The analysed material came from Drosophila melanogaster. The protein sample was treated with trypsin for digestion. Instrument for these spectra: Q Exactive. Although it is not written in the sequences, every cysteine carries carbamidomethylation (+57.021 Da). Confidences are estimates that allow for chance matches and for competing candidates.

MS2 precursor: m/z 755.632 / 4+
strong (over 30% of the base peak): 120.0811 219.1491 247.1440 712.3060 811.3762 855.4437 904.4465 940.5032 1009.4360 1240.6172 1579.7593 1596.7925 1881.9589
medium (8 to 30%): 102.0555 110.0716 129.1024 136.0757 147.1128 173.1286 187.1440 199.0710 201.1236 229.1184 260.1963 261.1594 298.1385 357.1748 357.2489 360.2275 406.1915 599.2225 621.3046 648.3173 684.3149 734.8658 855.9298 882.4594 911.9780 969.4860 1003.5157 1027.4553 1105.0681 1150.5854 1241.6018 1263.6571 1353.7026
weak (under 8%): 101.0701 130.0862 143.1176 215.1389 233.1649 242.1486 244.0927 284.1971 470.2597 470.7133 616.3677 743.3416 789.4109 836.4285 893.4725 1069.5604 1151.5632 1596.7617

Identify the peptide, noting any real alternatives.
HM[Oxidation]EQGIVESIGLIQDIGDVSHENELLK
Match confidence: secure, 99%

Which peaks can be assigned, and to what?
y1	147.1128
y2	260.1963
y3^2	187.1440
y5	616.3677
y7	882.4594
y8	969.4860
y11	1240.6172
y12	1353.7026
y13^2	734.8658
y14	1596.7925
y15^2	855.4437
y16^2	911.9780
y17^2	940.5032
y20^2	1105.0681
b5	599.2225
b6	712.3060
b7	811.3762
b7^2	406.1915
b8^2	470.7133
b9	1027.4553
y1-18	129.1024
y1-17	130.0862
y14-17	1579.7593
b9-18	1009.4360
a6	684.3149
internal SI-28	173.1286
internal SI	201.1236
internal VE	229.1184
internal IQ	242.1486
internal QD	244.0927
internal IGL	284.1971
internal IQD	357.1748
internal LIQD	470.2597
immonium Q	101.0701
immonium E	102.0555
immonium H	110.0716
Looks chimeric with: FVIFVDDVSMPLK, charge 2, m/z 755.41; its peaks: b2 247.1440, y3 357.2489, b3 360.2275, y8 904.4465, y9 1003.5157, y10 1150.5854, y11 1263.6571